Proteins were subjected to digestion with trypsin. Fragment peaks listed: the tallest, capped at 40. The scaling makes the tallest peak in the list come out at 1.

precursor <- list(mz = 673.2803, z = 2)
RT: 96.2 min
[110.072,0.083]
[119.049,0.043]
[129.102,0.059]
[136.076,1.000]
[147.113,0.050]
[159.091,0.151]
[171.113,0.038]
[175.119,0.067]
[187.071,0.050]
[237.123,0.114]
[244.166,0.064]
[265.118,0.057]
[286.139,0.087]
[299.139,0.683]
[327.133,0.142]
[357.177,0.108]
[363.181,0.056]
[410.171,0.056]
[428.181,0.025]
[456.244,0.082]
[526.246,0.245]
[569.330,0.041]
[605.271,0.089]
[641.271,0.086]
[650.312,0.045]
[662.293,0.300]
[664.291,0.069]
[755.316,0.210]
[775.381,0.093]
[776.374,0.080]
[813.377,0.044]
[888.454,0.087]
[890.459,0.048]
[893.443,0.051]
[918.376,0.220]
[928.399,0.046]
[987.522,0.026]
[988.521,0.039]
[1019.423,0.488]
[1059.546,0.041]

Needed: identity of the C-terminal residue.
Arginine (R).

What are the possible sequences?
1) YYTYNDYGMR: 0.99

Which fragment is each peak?
y1 = 175.12; y3 = 363.18; y4 = 526.25; y5 = 641.27; y6 = 755.32; y7 = 918.38; y8 = 1019.42; b2 = 327.13; b3 = 428.18; b3-H2O = 410.17; a2 = 299.14; YT-CO internal = 237.12; YT internal = 265.12; Imm-Y = 136.08

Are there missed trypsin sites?
It has none.

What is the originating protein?
Membrane protein (AA977_00640, A0A1A9HD95, Helicobacter pylori), residues 147 to 156 (shared; other genes: 22).

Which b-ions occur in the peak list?
b2 and b3.